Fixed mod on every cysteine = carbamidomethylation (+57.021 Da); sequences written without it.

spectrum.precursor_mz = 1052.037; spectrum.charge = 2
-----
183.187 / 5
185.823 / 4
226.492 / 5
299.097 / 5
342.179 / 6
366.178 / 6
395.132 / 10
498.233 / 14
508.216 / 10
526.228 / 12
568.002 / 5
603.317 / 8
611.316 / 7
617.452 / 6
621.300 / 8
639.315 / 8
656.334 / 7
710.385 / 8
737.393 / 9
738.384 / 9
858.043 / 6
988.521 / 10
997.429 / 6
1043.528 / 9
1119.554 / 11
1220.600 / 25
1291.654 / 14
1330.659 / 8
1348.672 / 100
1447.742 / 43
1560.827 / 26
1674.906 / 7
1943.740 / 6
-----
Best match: GGSNGGLLVGATMTQRPDLMK
P(correct): 0.90
Next best: none in contention
PTMs: none | Elemental formula: C87H151N27O29S2 | Matched intensity: 74% | From protein: prolyl oligopeptidase (Fjoh_1313, A5FKD2) | Protein positions: 547-567 | Protein's organism: Flavobacterium johnsoniae | Order not fixed by the main ion series: G1-L7, T14-R16, P17-K21
Annotation:
b4-NH3	299.097
internal NGGL	342.179
b7-NH3	526.228
y5	603.317
b8-NH3	639.315
b8	656.334
b9-H2O	737.393
b9-NH3	738.384
y8	988.521
parent-NH3++	1043.528
y9	1119.554
y10	1220.600
y11	1291.654
y12-H2O	1330.659
y12	1348.672
y13	1447.742
y14	1560.827

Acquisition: Sample source (organism): Flavobacterium johnsoniae UW101. Experimental condition: strain: UW101; extract: SDS-PAGE gel bands, trypsin digest. The protein sample was treated with trypsin for digestion. Instrument used: Orbitrap Fusion Lumos.